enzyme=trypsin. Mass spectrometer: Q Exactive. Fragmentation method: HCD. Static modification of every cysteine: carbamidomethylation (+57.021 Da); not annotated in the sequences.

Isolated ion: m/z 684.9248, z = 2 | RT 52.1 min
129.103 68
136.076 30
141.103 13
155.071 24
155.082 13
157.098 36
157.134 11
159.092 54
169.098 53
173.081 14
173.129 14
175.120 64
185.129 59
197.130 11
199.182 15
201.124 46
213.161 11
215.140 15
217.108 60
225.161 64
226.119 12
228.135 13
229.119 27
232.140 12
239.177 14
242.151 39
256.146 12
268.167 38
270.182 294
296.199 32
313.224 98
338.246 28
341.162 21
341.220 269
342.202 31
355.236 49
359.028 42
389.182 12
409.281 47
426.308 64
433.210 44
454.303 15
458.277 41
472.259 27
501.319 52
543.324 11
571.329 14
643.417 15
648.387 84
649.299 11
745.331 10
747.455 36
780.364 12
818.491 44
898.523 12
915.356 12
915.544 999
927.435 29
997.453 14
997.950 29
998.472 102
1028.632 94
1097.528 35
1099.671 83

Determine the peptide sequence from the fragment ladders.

Neutral mass 1367.835 Da (precursor m/z 684.9248, 2+).

y ladder (C-terminus first), start = water + proton (19.018):
y1 175.120: +156.102 = R
y2 232.140: +57.020 = G
y? 501.319: +269.179 = possibly L/I + R (order not shown)
y? 648.387: +147.068 = F
y? 747.455: +99.068 = V
y? 818.491: +71.036 = A
y? 915.544: +97.053 = P
y? 1028.632: +113.088 = L/I
y? 1099.671: +71.039 = A
The last y ion falls 269.17 short of MH+, which corresponds to possibly L/I + R (order not shown)

b ladder, read from the N-terminal end, beginning with a proton (1.007):
b? 157.098: +156.091 = possibly R, or G + V (order not shown)
b? 270.182: +113.084 = L/I
b? 341.220: +71.038 = A
b? 454.303: +113.083 = L/I

Putting the steps together: <gap 156.091>LALPAVF<gap 269.179>GR. This is not a full sequence. I and L are not distinguished.

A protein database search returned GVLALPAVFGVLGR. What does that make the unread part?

156.091 Da is GV, whose residues add up to 156.090.
269.179 Da is GVL, whose residues add up to 269.174.
Whole peptide: calculated 1367.829 Da, measured 1367.835.

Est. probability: 0.99
Identified fragments: 175.12 -> y1, 232.14 -> y2, 501.32 -> y5, 648.39 -> y6, 747.46 -> y7, 818.49 -> y8, 915.54 -> y9, 458.28 -> y9++, 1028.63 -> y10, 1099.67 -> y11, 157.10 -> b2, 270.18 -> b3, 341.22 -> b4, 454.30 -> b5, 898.52 -> y9-NH3, 129.10 -> a2, 313.22 -> a4, 426.31 -> a5, 141.10 -> int. PA-CO, 157.13 -> int. LA-CO, 169.10 -> int. PA, 185.13 -> int. LA, 213.16 -> int. VL, 268.17 -> int. PAV, 472.26 -> int. PAVFG, 571.33 -> int. PAVFGV